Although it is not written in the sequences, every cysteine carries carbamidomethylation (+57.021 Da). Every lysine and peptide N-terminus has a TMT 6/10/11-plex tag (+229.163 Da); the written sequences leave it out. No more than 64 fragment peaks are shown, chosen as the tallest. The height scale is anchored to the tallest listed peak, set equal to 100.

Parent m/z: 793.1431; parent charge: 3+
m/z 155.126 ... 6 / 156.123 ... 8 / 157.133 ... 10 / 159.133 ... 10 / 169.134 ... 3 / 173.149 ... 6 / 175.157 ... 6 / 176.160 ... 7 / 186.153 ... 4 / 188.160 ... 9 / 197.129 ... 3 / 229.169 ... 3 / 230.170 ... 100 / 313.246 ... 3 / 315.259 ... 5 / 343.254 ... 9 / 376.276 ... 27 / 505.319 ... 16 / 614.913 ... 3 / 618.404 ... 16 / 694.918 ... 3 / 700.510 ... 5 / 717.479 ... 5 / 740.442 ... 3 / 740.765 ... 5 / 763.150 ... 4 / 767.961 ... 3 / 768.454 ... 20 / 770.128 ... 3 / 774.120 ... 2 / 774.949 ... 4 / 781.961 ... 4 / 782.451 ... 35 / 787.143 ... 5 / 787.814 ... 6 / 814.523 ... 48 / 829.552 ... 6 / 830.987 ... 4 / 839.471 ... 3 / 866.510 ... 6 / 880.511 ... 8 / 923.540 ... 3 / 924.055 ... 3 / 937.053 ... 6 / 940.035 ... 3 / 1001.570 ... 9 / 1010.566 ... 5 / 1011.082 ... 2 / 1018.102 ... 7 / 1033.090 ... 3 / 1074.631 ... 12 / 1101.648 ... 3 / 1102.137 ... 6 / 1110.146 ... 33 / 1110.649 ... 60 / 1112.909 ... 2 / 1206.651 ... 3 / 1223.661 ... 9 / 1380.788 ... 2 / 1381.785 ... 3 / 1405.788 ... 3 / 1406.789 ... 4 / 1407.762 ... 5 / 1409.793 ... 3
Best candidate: LKECCGKPVLEK
Confidence: secure, 99%
Modifications: only the fixed ones; Formula: C94[13C]16H189N21[15N]4O27S2; Calculated monoisotopic mass: 2376.4044 Da; Intensity explained: 52%; Protein match: Albumin (ALB, P49064); Position in protein: 299-310; Measured neutral mass: 2376.407 Da; Order not shown by the fragments: none
Explained peaks:
m/z 155.126 ... 6 [unknown] / 156.123 ... 8 [unknown] / 157.133 ... 10 [unknown] / 159.133 ... 10 [unknown] / 169.134 ... 3 [unknown] / 173.149 ... 6 [unknown] / 175.157 ... 6 [unknown] / 176.160 ... 7 [unknown] / 186.153 ... 4 [unknown] / 188.160 ... 9 [unknown] / 197.129 ... 3 [unknown] / 229.169 ... 3 [unknown] / 230.170 ... 100 [whole tag] / 313.246 ... 3 [unknown] / 315.259 ... 5 [a1] / 343.254 ... 9 [b1] / 376.276 ... 27 [y1] / 505.319 ... 16 [y2] / 614.913 ... 3 [y7(2+)] / 618.404 ... 16 [y3] / 694.918 ... 3 [y8(2+)] / 700.510 ... 5 [b2] / 717.479 ... 5 [y4] / 740.442 ... 3 [unknown] / 740.765 ... 5 [unknown] / 763.150 ... 4 [unknown] / 767.961 ... 3 [unknown] / 768.454 ... 20 [unknown] / 770.128 ... 3 [unknown] / 774.120 ... 2 [unknown] / 774.949 ... 4 [y9(2+)] / 781.961 ... 4 [unknown] / 782.451 ... 35 [b7(2+)] / 787.143 ... 5 [precursor-18(3+)] / 787.814 ... 6 [unknown] / 814.523 ... 48 [y5] / 829.552 ... 6 [b3] / 830.987 ... 4 [b8(2+)] / 839.471 ... 3 [y10(2+)] / 866.510 ... 6 [unknown] / 880.511 ... 8 [b9(2+)] / 923.540 ... 3 [unknown] / 924.055 ... 3 [unknown] / 937.053 ... 6 [b10(2+)] / 940.035 ... 3 [unknown] / 1001.570 ... 9 [b11(2+)] / 1010.566 ... 5 [unknown] / 1011.082 ... 2 [unknown] / 1018.102 ... 7 [y11(2+)] / 1033.090 ... 3 [unknown] / 1074.631 ... 12 [unknown] / 1101.648 ... 3 [unknown] / 1102.137 ... 6 [unknown] / 1110.146 ... 33 [unknown] / 1110.649 ... 60 [unknown] / 1112.909 ... 2 [unknown] / 1206.651 ... 3 [b6] / 1223.661 ... 9 [unknown] / 1380.788 ... 2 [unknown] / 1381.785 ... 3 [unknown] / 1405.788 ... 3 [unknown] / 1406.789 ... 4 [unknown] / 1407.762 ... 5 [unknown] / 1409.793 ... 3 [unknown]

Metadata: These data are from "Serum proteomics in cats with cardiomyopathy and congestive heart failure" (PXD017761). The sample comes from Felis catus. Sample details: material: serum. Digestion enzyme: trypsin. Which instrument? Q Exactive.